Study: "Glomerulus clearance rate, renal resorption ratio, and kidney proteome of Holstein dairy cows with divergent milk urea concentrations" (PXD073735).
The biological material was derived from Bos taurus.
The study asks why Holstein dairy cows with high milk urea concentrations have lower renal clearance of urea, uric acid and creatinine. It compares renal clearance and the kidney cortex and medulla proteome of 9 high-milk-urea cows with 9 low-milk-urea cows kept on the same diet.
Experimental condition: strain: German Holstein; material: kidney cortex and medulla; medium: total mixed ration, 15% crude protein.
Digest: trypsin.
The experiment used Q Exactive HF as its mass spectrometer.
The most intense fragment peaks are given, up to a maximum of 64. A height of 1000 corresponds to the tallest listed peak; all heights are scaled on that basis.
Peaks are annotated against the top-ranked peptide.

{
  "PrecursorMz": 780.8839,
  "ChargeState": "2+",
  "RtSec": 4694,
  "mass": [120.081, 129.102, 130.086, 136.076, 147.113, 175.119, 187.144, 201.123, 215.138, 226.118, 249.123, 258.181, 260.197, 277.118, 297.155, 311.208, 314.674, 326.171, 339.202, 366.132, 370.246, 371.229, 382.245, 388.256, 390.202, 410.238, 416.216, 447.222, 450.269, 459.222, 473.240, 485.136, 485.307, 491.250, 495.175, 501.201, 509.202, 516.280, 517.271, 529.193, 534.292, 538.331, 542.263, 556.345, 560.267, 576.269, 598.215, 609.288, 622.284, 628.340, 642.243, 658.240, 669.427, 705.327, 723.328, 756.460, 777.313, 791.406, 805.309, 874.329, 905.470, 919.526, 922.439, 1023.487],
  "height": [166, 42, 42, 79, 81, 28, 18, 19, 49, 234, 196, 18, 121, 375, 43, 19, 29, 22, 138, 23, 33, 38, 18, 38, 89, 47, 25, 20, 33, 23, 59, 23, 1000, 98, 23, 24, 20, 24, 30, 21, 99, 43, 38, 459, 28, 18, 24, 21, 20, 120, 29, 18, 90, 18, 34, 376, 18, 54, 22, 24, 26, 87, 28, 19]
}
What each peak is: 147.113 = y1 | 260.197 = y2 | 388.256 = y3 | 485.307 = y4 | 556.345 = y5 | 669.427 = y6 | 756.460 = y7 | 919.526 = y8 | 277.118 = b2 | 390.202 = b3 | 491.250 = b4 | 642.243 = b5 | 805.309 = b6 | 129.102 = y1-H2O | 130.086 = y1-NH3 | 370.246 = y3-H2O | 371.229 = y3-NH3 | 473.240 = b4-H2O | 874.329 = b7-H2O | 249.123 = a2 | 777.313 = a6 | 187.144 = int. LT-CO | 201.123 = int. SL | 215.138 = int. LT | 226.118 = int. PQ | 297.155 = int. APQ | 339.202 = int. PQI | 366.132 = int. LTC(+47.98) | 410.238 = int. LAPQ | 495.175 = int. ELTC(+47.98) | 529.193 = int. LTC(+47.98)Y | 120.081 = F immonium | 136.076 = Y immonium
First choice: FELTC(+47.98)YSLAPQIK, high, 90%
Formula: C70H109N15O23S | Calculated monoisotopic mass: 1559.7541 Da | Precursor mass error: -0.6 ppm | Matched intensity: 81% | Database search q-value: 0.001 | Source protein: Argininosuccinate synthase (ASS1, P14568) | Precursor neutral mass: 1559.753 Da | Residues whose order the peaks leave open: F1-E2